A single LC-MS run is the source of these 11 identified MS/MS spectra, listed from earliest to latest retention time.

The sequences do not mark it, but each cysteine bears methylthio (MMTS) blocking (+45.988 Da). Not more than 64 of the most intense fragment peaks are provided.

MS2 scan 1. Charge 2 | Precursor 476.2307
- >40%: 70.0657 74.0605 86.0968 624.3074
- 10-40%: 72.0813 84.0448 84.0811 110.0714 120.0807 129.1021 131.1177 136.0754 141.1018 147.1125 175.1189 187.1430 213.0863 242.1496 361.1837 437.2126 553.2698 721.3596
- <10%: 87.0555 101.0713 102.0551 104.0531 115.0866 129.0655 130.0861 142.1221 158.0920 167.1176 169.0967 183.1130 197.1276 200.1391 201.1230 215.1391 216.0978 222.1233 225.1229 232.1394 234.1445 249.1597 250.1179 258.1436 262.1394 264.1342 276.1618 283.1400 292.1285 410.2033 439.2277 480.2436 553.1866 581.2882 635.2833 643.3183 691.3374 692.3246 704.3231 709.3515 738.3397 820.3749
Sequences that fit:
1) (ac)-STPANYTR [confident, 99%]
Mods: acetylation on the N-terminus | Share of listed intensity explained: 40% | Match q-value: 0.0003
What each peak is: 70.0657 imm P, 74.0605 imm T, 624.3074 y5+, 721.3596 y6+, 361.1837 y6++, 553.2698 y4+, 136.0754 imm Y, 175.1189 y1+, 213.0863 b2-H2O+, 102.0551 a1+, 283.1400 internal PAN, 439.2277 y3+, 87.0555 imm N, 276.1618 y2+, 158.0920 y1-NH3+

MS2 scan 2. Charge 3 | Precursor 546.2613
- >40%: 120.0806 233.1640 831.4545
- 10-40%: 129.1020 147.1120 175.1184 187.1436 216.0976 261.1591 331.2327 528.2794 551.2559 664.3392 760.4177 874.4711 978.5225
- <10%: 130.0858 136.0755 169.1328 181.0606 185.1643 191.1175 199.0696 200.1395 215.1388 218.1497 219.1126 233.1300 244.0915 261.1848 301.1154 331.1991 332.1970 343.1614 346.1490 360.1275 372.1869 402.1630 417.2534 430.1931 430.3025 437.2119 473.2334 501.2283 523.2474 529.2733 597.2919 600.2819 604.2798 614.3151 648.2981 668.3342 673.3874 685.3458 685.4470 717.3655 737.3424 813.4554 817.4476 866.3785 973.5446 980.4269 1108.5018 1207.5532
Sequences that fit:
1) SQTIVQNEHYFDR [confident, 99%]
Mods: none | Share of listed intensity explained: 21% | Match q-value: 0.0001
What each peak is: 120.0806 imm F, 175.1184 y1+, 216.0976 b2+, 600.2819 y4+, 980.4269 y7+, 604.2798 y9++, 136.0755 imm Y, 1108.5018 y8+, 219.1126 y3++, 737.3424 y5+, 199.0696 b2-NH3+, 1207.5532 y9+, 866.3785 y6+, 437.2119 y3+

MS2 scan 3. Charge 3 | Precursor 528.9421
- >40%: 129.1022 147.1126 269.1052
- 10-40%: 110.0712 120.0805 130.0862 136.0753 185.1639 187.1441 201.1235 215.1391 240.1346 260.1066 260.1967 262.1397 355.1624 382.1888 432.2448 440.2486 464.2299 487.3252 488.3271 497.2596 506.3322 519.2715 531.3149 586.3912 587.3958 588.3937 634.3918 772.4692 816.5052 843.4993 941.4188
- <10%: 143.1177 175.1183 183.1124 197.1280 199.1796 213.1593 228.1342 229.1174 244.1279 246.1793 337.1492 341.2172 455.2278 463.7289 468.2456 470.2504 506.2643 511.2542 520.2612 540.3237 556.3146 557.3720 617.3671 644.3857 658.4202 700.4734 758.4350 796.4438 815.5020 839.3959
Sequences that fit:
1) IKDPDEENIVGLDK [fairly confident, 90%]
Mods: none | Share of listed intensity explained: 28% | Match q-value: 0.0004
What each peak is: 129.1022 y1-H2O+, 147.1126 y1+, 130.0862 y1-NH3+, 531.3149 y5+, 432.2448 y4+, 941.4188 b8+, 262.1397 y2+, 758.4350 y7+, 244.1279 y2-H2O+

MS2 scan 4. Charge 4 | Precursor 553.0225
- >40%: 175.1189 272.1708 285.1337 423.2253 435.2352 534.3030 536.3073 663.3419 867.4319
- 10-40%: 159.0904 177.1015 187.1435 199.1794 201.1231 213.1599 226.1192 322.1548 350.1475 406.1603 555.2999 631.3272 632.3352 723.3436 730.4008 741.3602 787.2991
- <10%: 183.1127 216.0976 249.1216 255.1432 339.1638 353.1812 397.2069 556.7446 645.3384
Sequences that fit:
1) FHASDNDKNTIVGFEVYPR [fairly confident, 90%]
Mods: none | Share of listed intensity explained: 58% | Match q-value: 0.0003
What each peak is: 534.3030 y4+, 285.1337 b2+, 175.1189 y1+, 435.2352 y3+, 663.3419 y5+, 272.1708 y2+, 867.4319 y7+, 787.2991 b7+, 213.1599 internal IV, 255.1432 y2-NH3+, 645.3384 y5-H2O+, 556.7446 b10-H2O++, 216.0976 internal NT

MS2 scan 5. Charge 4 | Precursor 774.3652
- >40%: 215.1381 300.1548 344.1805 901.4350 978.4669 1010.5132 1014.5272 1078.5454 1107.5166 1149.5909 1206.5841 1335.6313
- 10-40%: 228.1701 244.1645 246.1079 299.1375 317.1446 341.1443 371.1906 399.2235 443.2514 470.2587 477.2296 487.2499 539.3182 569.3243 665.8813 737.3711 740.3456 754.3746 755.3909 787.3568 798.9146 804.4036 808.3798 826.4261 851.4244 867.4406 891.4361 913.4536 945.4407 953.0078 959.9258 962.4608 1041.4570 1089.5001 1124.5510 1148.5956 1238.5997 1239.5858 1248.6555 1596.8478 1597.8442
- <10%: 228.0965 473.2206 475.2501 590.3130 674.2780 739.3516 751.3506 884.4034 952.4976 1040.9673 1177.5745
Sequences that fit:
1) VKPGADEGFIYYDNTWNNPSATDTYKK [fairly confident, 90%]
Mods: none | Share of listed intensity explained: 28% | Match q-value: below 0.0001
What each peak is: 1010.5132 y9+, 1107.5166 y10-NH3+, 901.4350 b9+, 1014.5272 b10+, 1238.5997 y11+, 1124.5510 y10+, 341.1443 internal PGAD, 913.4536 y8+, 755.3909 y6+, 826.4261 y7+, 737.3711 y6-H2O+, 754.3746 b8+, 228.1701 b2+, 539.3182 y4+, 1177.5745 b11+, 884.4034 b9-NH3+, 1040.9673 y17++
Likely co-fragmented peptide: VAEVAVQNFITNDK, 2+, precursor 774.41. Ions: 300.1548 b3+, 399.2235 b4+, 470.2587 b5+, 477.2296 y4+, 569.3243 b6+, 590.3130 y5+, 851.4244 y7+, 1078.5454 y9+, 1149.5909 y10+, 1248.6555 y11+

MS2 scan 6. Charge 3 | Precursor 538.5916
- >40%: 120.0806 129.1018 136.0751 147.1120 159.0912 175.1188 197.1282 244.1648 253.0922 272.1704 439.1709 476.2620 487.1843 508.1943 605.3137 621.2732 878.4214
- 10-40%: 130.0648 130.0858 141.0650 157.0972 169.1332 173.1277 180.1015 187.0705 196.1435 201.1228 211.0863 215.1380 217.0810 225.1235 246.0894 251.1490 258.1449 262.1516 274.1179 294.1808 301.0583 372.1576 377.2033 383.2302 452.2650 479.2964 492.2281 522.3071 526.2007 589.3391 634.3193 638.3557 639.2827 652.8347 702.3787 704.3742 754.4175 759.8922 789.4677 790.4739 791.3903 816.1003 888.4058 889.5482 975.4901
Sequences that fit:
1) DHWSIPSWIDTEK [confident, 99%]
Mods: none | Share of listed intensity explained: 48% | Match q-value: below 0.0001
What each peak is: 159.0912 imm W, 129.1018 y1-H2O+, 621.2732 b5-H2O+, 253.0922 b2+, 508.1943 b4-H2O+, 605.3137 y5+, 147.1120 y1+, 439.1709 b3+, 878.4214 y7+, 377.2033 y3+, 791.3903 y6+, 130.0858 y1-NH3+, 526.2007 b4+, 180.1015 y3-H2O++, 639.2827 b5+, 492.2281 y4+, 201.1228 internal SI, 274.1179 internal WS, 173.1277 internal SI-CO, 211.0863 b3-H2O++, 217.0810 internal DT, 258.1449 y2-H2O+

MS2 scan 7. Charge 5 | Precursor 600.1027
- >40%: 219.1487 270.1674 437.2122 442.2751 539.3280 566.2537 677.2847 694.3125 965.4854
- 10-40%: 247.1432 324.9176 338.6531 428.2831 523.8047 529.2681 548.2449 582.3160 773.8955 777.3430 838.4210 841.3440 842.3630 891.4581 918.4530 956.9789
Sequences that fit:
1) KLANHGQAILCTIHQPSAILM(ox)QEFDR [fairly confident, 90%]
Mods: oxidation on M21 | Share of listed intensity explained: 50% | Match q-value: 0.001
What each peak is: 694.3125 y5+, 437.2122 y3+, 677.2847 y5-NH3+, 566.2537 y4+, 965.4854 b18++, 777.3430 y6-CH4SO+, 841.3440 y6+, 773.8955 b14++, 548.2449 y4-H2O+, 956.9789 b18-NH3++, 523.8047 b10++, 338.6531 y5-H2O++

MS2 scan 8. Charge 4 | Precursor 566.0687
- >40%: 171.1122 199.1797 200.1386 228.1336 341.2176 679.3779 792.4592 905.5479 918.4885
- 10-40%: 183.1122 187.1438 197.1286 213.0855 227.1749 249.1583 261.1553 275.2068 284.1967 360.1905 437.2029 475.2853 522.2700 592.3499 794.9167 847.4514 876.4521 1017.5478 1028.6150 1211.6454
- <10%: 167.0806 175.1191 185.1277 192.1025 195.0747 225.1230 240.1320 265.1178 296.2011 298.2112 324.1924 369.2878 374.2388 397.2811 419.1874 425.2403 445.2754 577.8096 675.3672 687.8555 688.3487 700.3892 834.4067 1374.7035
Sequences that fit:
1) VAIIIYTLYGHVAATAEAEKK [confident, 99%]
Mods: none | Share of listed intensity explained: 24% | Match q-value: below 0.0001
What each peak is: 918.4885 y9+, 171.1122 b2+, 284.1967 b3+, 876.4521 y16++, 275.2068 y2+, 1017.5478 y10+, 1211.6454 y12+, 794.9167 y15++, 847.4514 y8+, 475.2853 y4+, 298.2112 internal AII, 397.2811 b4+, 1374.7035 y13+, 675.3672 y6+, 369.2878 a4+, 687.8555 y13++, 577.8096 y11++

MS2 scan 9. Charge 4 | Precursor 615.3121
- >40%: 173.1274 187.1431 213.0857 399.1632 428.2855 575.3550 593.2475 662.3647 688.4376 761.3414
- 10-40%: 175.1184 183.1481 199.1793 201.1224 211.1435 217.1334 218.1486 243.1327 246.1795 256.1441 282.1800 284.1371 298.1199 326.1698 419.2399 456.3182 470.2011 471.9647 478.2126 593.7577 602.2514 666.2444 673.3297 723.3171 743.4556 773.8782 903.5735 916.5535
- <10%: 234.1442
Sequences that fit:
1) CEHHLHLEGTLEPDLLFPLAK [fairly confident, 90%]
Mods: only the fixed ones | Share of listed intensity explained: 40% | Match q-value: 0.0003
What each peak is: 428.2855 y4+, 575.3550 y5+, 593.2475 b10-H2O++, 688.4376 y6+, 218.1486 y2+, 723.3171 b12++, 602.2514 b10++, 326.1698 internal PDL, 666.2444 b5+, 282.1800 internal PLA, 201.1224 y2-NH3+, 916.5535 y8+

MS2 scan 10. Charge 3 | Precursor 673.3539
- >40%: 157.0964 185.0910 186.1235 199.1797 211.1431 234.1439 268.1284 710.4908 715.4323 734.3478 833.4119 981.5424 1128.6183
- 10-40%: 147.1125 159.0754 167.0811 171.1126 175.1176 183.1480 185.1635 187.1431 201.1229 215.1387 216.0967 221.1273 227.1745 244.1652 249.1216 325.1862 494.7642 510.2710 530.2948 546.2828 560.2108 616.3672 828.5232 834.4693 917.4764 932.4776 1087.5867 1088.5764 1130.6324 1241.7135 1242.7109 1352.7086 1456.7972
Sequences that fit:
1) PSTFESQLFFSRPFLSK [confident, 99%]
Mods: none | Share of listed intensity explained: 40% | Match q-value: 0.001
What each peak is: 1128.6183 y9+, 981.5424 y8+, 157.0964 a2+, 268.1284 b3-H2O+, 185.0910 b2+, 234.1439 y2+, 167.0811 b2-H2O+, 1242.7109 y10+ M+1, 834.4693 y7+, 147.1125 y1+, 1241.7135 y10+, 1456.7972 y12+, 917.4764 y15++

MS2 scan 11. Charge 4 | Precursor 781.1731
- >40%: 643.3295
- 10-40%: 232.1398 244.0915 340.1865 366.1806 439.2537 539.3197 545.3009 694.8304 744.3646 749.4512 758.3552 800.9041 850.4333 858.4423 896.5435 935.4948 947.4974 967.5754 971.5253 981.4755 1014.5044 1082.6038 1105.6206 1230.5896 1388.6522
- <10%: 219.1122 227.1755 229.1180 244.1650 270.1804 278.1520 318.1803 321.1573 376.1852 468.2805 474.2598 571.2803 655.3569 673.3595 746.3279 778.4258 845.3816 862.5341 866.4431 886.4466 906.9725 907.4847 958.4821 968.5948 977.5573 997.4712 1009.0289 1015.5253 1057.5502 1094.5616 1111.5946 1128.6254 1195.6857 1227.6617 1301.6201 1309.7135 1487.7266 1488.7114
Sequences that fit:
1) AKPLEPILDQFGLVLVSASEQKDPWQGR [confident, 99%]
Mods: none | Share of listed intensity explained: 61% | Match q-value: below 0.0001
What each peak is: 643.3295 y5+, 800.9041 y14++, 744.3646 y13++, 1388.6522 y12+, 340.1865 internal PLE, 232.1398 y2+, 694.8304 y12++, 850.4333 y15++, 1105.6206 b10+, 935.4948 y17++, 758.3552 y6+, 439.2537 internal PILD, 539.3197 b5+, 1014.5044 y8+, 244.0915 internal DQ, 1230.5896 y10+, 749.4512 b7+, 1487.7266 y13+, 886.4466 y7+, 862.5341 b8+, 270.1804 internal GLV, 1309.7135 b12+, 977.5573 b9+, 468.2805 internal KPLE, 1009.0289 y18++, 1301.6201 y11+, 906.9725 y16++, 318.1803 internal FGL, 655.3569 b12++, 229.1180 internal LD, 227.1755 internal IL, 997.4712 y8-NH3+

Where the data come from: The sample is from Saccharomyces cerevisiae. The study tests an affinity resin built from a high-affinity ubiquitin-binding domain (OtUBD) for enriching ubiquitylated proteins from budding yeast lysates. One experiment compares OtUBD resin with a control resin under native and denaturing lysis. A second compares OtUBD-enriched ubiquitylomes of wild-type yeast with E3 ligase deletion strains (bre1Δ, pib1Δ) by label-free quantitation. Experimental condition: material: whole cell lysate, affinity pulldown eluate; medium: YPD; time: mid-exponential phase. The sample was digested using trypsin. Instrument | Q Exactive.